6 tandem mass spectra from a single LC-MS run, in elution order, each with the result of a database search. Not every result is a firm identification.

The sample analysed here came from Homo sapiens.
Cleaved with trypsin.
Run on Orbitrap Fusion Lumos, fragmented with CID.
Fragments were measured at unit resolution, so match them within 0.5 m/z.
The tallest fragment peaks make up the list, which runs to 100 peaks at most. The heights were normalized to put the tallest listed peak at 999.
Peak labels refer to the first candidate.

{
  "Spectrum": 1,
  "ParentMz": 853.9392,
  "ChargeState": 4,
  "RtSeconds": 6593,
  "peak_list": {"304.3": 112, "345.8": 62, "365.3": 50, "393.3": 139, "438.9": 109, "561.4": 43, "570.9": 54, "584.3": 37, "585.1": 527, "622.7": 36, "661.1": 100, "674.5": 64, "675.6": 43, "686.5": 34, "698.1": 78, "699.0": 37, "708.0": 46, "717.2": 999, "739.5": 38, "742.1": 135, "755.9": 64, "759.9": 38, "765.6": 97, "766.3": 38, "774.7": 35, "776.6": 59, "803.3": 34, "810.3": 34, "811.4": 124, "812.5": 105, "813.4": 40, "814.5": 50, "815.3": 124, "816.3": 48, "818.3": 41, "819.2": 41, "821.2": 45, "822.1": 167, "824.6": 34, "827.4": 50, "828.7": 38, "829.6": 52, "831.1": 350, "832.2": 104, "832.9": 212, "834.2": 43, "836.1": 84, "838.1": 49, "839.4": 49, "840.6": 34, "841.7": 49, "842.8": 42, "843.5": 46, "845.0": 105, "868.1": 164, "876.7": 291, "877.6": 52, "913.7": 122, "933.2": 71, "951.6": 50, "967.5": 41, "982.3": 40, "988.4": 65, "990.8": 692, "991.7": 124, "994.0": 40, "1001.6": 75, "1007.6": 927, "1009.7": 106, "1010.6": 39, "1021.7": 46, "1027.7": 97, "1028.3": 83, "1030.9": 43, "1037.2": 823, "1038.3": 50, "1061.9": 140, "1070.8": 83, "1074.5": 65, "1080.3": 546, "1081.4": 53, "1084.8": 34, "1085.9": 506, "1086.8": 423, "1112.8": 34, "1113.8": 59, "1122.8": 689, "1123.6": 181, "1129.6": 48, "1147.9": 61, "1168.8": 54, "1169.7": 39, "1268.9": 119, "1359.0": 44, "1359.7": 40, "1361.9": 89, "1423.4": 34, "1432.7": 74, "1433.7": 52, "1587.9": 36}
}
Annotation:
- y2, 304.3
- y7++, 438.9
- y12, 1432.7
- y12++, 717.2
- y14++, 831.1
- y17++, 1009.7
- y19++, 1122.8
- y20+++, 868.1
- y21+++, 913.7
- y24+++, 1007.6
- b1, 393.3
- b3, 561.4
- b4, 674.5
- b5, 811.4
- b6, 1168.8
- b6++, 585.1
- b12++, 933.2
- b13++, 990.8
- b13+++, 661.1
- b15+++, 742.1
- b16++, 1147.9
- b18++, 1268.9
- b20++, 1361.9
- b23+++, 1037.2
- b24+++, 1080.3
- y14-H2O++, 822.1
- a1, 365.3
- y13-H2O++ or b16+++, 765.6
- b11++ or y7, 876.7
- b6 iso1, 1169.7
- y12 iso1, 1433.7
Sequences that fit: {"[+229.1629]-YPALHK[+229.1629]PENQDIDWGALEGETREER isolated at M+1": "confident, 98%"}
Formula: C144[13C]8H233N39[15N]2O48
Cleavages seen: 15 of 24
From protein: Plastin-2 (LCP1, P13796)
Species: Homo sapiens

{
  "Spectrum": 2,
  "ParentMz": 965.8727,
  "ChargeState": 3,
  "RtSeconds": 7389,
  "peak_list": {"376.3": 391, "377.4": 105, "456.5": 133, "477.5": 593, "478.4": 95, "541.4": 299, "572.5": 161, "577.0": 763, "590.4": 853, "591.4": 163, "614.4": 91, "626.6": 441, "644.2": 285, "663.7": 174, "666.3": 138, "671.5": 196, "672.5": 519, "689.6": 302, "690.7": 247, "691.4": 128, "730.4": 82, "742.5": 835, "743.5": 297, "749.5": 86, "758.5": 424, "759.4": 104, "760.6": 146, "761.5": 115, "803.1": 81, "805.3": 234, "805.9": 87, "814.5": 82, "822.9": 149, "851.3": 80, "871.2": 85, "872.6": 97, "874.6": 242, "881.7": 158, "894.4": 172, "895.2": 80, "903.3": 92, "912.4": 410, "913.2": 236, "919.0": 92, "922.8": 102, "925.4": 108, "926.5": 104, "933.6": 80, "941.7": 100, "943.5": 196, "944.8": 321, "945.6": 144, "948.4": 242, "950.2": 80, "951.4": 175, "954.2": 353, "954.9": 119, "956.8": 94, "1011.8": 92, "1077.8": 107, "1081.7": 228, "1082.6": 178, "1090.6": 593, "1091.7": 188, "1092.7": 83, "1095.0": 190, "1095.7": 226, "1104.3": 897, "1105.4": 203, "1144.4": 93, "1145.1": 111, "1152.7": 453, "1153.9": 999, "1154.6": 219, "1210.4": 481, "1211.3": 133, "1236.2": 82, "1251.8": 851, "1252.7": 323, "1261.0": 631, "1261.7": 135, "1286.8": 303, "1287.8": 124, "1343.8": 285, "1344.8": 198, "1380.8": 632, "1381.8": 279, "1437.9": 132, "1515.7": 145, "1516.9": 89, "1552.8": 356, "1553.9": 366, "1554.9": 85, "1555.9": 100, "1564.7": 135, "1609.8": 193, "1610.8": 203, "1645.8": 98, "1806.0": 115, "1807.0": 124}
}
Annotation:
- y1, 376.3
- y2, 477.5
- y3, 590.4
- y4, 689.6
- y5, 760.6
- y6, 874.6
- y8, 1090.6
- y10, 1286.8
- y11, 1343.8
- y13++, 758.5
- y14++, 822.9
- y15++, 872.6
- y19++, 1077.8
- b2, 456.5
- b4, 614.4
- b6, 742.5
- b9, 1081.7
- b10, 1152.7
- b10++, 577.0
- b11, 1251.8
- b11++, 626.6
- b12, 1380.8
- b13, 1437.9
- b14, 1552.8
- b15++, 805.9
- b17, 1806.0
- b19++, 1011.8
- b21++, 1104.3
- b22++, 1153.9
- b23++, 1210.4
- b24++, 1261.0
- y3-H2O, 572.5
- y13-H2O++, 749.5
- b5 or y4-H2O, 671.5
- y1 iso1, 377.4
- y2 iso1, 478.4
- y3 iso1, 591.4
- b9 iso1, 1082.6
- y8 iso1, 1091.7
- b11 iso1, 1252.7
- y10 iso1, 1287.8
- y11 iso1, 1344.8
- b12 iso1, 1381.8
- b14 iso1, 1553.9
- b17 iso1, 1807.0
Sequences that fit: {"[+229.1629]-IITGGAPELAVEGN[+0.9840]GPVESNAVLTK[+229.1629]": "probable, 95%"}
Formula: C122[13C]8H217N29[15N]2O42
Cleavages seen: 17 of 24
From protein: Cleavage stimulation factor subunit 3 (CSTF3, Q12996)
Species: Homo sapiens

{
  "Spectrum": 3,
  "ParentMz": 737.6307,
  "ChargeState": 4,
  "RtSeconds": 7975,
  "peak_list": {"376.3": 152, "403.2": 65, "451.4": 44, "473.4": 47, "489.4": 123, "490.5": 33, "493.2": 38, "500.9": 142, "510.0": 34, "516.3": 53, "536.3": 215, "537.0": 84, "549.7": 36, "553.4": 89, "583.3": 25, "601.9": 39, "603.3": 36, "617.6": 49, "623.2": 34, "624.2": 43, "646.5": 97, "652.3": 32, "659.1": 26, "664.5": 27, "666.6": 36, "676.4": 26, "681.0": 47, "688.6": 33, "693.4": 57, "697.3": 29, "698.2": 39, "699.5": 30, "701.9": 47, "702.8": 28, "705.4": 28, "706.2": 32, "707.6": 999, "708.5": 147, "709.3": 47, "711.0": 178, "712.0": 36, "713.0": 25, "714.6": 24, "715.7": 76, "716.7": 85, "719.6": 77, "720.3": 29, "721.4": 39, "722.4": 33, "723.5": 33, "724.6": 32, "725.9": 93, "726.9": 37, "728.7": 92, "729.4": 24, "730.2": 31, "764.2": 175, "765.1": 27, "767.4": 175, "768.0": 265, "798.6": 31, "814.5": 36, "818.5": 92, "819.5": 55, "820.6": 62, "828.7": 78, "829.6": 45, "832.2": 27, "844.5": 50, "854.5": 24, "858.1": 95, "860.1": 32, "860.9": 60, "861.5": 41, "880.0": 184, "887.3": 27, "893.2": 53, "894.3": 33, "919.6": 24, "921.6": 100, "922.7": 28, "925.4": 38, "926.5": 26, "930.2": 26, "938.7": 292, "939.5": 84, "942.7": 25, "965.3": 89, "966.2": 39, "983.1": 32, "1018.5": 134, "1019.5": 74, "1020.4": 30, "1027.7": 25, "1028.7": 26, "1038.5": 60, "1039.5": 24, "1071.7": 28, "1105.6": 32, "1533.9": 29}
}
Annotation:
- y1, 376.3
- y2, 489.4
- y3, 617.6
- y7, 1071.7
- y7++, 536.3
- y10++, 707.6
- y11++, 764.2
- y14++, 921.6
- y15++, 965.3
- b4, 705.4
- b5, 818.5
- b6, 919.6
- b7, 1018.5
- b8, 1105.6
- b8++, 553.4
- b10++, 646.5
- b11++, 711.0
- b12, 1533.9
- b12++, 767.4
- b15++, 938.7
- y2 iso1, 490.5
- b5 iso1, 819.5
- b7 iso1, 1019.5
Sequences that fit: {"[+229.1629]-DLC[+57.0215]SITVSGEEIPNMPPEMQLK[+229.1629] isolated at M+1": "confident, 98%"}
Formula: C121[13C]8H214N28[15N]2O41S3
Cleavages seen: 12 of 21
From protein: Glomulin (GLMN, Q92990)
Species: Homo sapiens

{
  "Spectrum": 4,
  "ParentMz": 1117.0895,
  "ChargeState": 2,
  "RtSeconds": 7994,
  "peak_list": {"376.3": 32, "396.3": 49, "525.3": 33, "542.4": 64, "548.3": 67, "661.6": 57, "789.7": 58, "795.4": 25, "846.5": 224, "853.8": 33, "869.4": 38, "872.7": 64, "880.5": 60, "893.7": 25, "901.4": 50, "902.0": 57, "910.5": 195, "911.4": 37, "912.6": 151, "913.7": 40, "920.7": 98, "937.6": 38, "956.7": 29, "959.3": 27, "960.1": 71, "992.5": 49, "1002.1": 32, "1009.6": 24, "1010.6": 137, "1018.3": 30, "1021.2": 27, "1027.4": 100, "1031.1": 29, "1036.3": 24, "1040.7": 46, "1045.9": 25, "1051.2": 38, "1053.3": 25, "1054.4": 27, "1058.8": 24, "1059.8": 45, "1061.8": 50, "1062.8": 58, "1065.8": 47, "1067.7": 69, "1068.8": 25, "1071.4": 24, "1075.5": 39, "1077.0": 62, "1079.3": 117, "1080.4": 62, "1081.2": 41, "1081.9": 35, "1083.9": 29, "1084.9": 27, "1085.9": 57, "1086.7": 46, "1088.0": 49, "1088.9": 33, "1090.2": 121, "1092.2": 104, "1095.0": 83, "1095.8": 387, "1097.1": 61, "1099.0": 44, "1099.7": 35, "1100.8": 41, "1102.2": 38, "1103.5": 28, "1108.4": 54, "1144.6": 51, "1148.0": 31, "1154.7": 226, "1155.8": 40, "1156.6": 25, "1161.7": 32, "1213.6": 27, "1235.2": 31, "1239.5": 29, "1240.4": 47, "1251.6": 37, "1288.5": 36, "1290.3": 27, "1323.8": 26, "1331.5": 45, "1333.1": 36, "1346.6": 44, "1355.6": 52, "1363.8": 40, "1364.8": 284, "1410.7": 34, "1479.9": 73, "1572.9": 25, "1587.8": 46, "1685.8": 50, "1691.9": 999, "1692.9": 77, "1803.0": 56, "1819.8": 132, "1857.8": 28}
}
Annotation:
- y1, 376.3
- y3, 548.3
- y4, 661.6
- y5, 789.7
- y6, 920.7
- y7, 1067.7
- y8, 1154.7
- y10, 1364.8
- y11, 1479.9
- y13, 1691.9
- y13++, 846.5
- y14, 1819.8
- y14++, 910.5
- y15++, 960.1
- y16++, 1010.6
- b5, 542.4
- b8, 869.4
- b14, 1572.9
- b15, 1685.8
- y14-NH3, 1803.0
- b4-H2O, 396.3
- b5-NH3, 525.3
- y7 iso1, 1068.8
- y8 iso1, 1155.8
- y13 iso1, 1692.9
Sequences that fit: {"NVTVQPDDPISFMQLTAK[+229.1629]": "confident, 99%"}
Formula: C96[13C]4H162N23[15N]O31S
Cleavages seen: 13 of 17
From protein: Coatomer subunit beta (COPB1, P53618)
Species: Homo sapiens

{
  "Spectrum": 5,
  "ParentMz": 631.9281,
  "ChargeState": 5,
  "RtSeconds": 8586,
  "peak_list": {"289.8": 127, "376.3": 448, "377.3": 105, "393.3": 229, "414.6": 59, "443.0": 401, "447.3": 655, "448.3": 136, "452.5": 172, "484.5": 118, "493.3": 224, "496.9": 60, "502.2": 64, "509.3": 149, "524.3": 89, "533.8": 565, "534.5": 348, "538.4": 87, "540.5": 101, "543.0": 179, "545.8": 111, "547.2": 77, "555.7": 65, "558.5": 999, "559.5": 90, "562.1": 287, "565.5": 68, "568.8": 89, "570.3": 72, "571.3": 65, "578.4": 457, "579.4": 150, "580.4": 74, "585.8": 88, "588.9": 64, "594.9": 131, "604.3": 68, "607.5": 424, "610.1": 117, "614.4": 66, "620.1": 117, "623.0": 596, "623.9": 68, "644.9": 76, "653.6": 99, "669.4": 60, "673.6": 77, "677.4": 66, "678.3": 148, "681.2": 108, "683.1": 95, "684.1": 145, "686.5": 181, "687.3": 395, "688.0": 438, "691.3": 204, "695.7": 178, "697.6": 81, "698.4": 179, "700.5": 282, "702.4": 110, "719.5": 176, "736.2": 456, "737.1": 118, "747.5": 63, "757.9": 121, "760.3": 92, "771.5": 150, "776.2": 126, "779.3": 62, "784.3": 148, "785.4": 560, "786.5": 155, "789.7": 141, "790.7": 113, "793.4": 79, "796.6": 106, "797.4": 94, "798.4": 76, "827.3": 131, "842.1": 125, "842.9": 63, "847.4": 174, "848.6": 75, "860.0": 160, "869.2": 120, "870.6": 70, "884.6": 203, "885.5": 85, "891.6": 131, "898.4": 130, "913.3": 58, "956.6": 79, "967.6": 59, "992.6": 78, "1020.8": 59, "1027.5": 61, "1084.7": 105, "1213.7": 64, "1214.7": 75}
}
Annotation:
- y1, 376.3
- y2, 447.3
- y3, 578.4
- y3++, 289.8
- y4, 677.4
- y6++, 452.5
- y8++, 558.5
- y9++, 623.0
- y10++, 687.3
- b4, 686.5
- b6, 884.6
- b6++, 443.0
- b8, 1084.7
- b9, 1213.7
- b9++, 607.5
- b12++, 793.4
- b13++, 842.1
- b14++, 891.6
- b4-NH3, 669.4
- b7-H2O, 967.6
- b5 or y12++, 785.4
- y1 iso1, 377.3
- y2 iso1, 448.3
- y3 iso1, 579.4
Sequences that fit: {"[+229.1629]-VWGNVVTVEWADPVEEPDPEVMAK[+229.1629] isolated at M+1": "confident, 99%"}
Formula: C138[13C]8H222N30[15N]2O43S
Cleavages seen: 14 of 23
From protein: Heterogeneous nuclear ribonucleoprotein R (HNRNPR, O43390)
Species: Homo sapiens

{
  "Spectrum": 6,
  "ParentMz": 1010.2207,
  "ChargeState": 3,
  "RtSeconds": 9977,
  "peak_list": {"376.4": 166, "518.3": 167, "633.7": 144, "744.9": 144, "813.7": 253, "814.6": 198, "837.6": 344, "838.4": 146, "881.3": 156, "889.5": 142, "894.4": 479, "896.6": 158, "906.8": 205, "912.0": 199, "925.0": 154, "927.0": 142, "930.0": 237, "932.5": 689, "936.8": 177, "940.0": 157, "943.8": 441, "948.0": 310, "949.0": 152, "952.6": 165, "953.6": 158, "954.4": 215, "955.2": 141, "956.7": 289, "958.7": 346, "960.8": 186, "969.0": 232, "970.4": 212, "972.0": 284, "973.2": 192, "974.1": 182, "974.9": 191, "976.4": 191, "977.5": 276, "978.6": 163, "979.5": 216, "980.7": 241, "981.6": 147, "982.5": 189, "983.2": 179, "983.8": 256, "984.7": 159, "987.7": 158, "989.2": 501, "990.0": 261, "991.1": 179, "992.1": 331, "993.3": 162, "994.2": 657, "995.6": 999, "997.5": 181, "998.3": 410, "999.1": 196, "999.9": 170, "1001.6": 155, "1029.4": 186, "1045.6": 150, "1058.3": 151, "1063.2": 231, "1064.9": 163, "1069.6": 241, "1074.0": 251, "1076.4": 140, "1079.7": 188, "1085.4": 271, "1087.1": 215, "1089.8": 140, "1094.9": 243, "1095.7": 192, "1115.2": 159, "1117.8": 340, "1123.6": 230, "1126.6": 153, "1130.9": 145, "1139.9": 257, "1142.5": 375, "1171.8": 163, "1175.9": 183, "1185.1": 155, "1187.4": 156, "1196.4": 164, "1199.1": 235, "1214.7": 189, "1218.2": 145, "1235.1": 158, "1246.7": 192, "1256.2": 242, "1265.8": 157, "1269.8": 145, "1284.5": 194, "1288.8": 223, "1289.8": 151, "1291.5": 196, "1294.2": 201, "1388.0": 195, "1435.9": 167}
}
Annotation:
- y3, 376.4
- y5, 518.3
- y9, 979.5
- y10, 1142.5
- y17++, 927.0
- b10, 1288.8
- b14++, 837.6
- b15++, 894.4
- b16++, 943.8
- b19++, 1117.8
- b20++, 1199.1
- b22++, 1291.5
- b10 iso1, 1289.8
Sequences that fit: {"[+229.1629]-ALPFSLVSMLVTQGLVYQGYLAANSR isolated at M+1": "likely, 65%"}